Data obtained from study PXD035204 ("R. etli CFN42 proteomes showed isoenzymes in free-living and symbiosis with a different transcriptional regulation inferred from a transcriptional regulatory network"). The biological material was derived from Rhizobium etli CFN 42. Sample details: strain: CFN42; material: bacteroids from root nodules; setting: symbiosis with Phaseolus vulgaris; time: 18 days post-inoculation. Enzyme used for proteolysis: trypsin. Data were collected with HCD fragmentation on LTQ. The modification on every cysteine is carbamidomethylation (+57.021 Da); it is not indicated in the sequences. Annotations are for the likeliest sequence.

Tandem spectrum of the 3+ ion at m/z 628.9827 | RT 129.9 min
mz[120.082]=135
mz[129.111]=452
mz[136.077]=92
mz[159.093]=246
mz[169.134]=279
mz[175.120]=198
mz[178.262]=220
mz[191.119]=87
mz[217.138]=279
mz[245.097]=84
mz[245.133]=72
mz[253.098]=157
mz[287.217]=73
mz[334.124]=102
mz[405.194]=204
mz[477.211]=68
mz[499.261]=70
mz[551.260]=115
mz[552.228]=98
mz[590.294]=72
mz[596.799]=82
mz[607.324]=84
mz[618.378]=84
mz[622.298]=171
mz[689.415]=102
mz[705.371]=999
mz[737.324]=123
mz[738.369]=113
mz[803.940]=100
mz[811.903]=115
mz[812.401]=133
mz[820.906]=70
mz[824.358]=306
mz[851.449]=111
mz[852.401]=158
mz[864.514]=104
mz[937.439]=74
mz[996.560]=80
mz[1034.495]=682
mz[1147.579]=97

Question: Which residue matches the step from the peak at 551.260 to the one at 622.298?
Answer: A gap of 71.038 fits alanine (A), residue mass 71.037.

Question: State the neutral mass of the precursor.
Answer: With 1.00728 as the proton mass, (m/z − 1.00728) × 3 = 1883.926 Da.

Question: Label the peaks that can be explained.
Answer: {"175.120": "y(1)", "551.260": "y(4)", "622.298": "y(5)", "737.324": "y(6)", "824.358": "y(7)", "937.439": "y(8)", "1034.495": "y(9)", "1147.579": "y(10)", "820.906": "y(14)++", "245.133": "b(2)", "738.369": "b(6)", "851.449": "b(7)", "811.903": "y(14)-H2O++", "812.401": "y(14)-NH3++", "217.138": "a(2)", "120.082": "imm(F)"}

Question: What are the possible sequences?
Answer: LMQVEHLPLSDAFNDR [near certain, 99%]

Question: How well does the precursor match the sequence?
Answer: Taking 628.9806 as the calculated m/z, the error equals +3.3 ppm.